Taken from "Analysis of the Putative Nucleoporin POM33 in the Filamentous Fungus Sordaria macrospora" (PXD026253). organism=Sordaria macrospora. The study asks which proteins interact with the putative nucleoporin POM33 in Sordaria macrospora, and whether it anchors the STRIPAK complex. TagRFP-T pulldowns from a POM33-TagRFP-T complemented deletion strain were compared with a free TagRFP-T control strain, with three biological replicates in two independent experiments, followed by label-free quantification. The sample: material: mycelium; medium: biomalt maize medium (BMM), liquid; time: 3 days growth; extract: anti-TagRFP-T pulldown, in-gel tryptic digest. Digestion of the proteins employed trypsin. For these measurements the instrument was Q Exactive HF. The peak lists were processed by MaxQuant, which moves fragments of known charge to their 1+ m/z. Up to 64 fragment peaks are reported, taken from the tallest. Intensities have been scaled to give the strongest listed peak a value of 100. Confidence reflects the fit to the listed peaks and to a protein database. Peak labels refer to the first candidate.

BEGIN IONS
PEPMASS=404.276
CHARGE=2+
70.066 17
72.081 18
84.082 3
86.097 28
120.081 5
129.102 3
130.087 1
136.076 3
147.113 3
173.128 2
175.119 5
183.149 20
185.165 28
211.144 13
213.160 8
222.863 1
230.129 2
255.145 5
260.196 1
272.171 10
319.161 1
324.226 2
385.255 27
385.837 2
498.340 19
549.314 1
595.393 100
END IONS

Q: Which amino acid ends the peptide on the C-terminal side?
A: R = arginine.

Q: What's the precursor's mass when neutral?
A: Mass (neutral) 806.537 Da, computed as (m/z − 1.00728) × 2.

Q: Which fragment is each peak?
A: 175.119: y1+, 272.171: y2+, 385.255: y3+, 498.340: y4+, 595.393: y5+, 213.160: b2+, 255.145: y2-NH3+, 185.165: a2+, 183.149: internal LP-CO, 211.144: internal LP, 324.226: internal LPI, 70.066: Imm-P, 72.081: Imm-V, 86.097: Imm-L/I

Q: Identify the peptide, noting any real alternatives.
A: VLPIIPR (99%)

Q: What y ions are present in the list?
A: y1, y2, y3, y4 and y5.

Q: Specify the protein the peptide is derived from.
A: Coatomer subunit alpha (SMACR_03535, A0A8S8ZZB5), residues 992 to 998.

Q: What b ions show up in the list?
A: b2.